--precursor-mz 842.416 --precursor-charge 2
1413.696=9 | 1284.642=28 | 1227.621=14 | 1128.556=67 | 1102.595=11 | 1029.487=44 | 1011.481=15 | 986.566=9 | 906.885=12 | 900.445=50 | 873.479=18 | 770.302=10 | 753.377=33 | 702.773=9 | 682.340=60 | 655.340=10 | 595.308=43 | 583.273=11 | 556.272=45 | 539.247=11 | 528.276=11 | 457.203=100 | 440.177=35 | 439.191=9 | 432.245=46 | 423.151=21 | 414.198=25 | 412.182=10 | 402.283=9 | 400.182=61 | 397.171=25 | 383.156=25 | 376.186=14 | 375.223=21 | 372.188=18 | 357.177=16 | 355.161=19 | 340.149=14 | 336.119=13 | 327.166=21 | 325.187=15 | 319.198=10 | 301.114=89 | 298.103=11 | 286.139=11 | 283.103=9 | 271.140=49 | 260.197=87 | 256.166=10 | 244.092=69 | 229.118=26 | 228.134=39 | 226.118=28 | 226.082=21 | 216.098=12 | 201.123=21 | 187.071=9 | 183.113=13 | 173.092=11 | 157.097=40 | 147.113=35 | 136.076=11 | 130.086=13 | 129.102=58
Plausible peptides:
  [+43.0058]-LNEGVVEFASYGDLK [0.99]
Modifications: carbamylation on the N-terminus; Monoisotopic mass: 1682.8152 Da; Explained intensity: 80%; Species: Homo sapiens; Precursor neutral mass: 1682.817 Da
Assigned peaks:
- 129.102: a1
- 130.086: y1-NH3
- 136.076: Y immonium
- 147.113: y1
- 157.097: b1
- 187.071: internal EG
- 201.123: internal VE-CO
- 216.098: internal NE-CO
- 226.082: internal NE-H2O
- 229.118: internal VE
- 244.092: internal NE
- 256.166: internal GVV
- 260.197: y2
- 271.140: b2
- 283.103: internal NEG-H2O
- 286.139: internal EGV
- 301.114: internal NEG
- 336.119: internal YGD
- 372.188: a3
- 375.223: y3
- 376.186: internal VEF
- 383.156: b3-NH3
- 400.182: b3
- 423.151: internal SYGD
- 432.245: y4
- 439.191: b4-H2O
- 440.177: b4-NH3
- 457.203: b4
- 528.276: a5
- 539.247: b5-NH3
- 556.272: b5
- 595.308: y5
- 655.340: b6
- 682.340: y6
- 753.377: y7
- 900.445: y8
- 1011.481: y9-H2O
- 1029.487: y9
- 1128.556: y10
- 1227.621: y11
- 1284.642: y12
- 1413.696: y13

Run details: The sample derives from Homo sapiens. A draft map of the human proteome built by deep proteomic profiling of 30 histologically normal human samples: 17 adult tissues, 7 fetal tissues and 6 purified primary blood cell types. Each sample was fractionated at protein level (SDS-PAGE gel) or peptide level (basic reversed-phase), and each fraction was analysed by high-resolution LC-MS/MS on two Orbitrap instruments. Experimental condition: clinical group: histologically normal; time: adult; material: CD4+ T cells; extract: basic reversed-phase peptide fractionation; method: basic reversed-phase fractionation, LTQ Orbitrap Elite; fraction: 07. The digesting enzyme was trypsin. MS2 fragmentation method: HCD.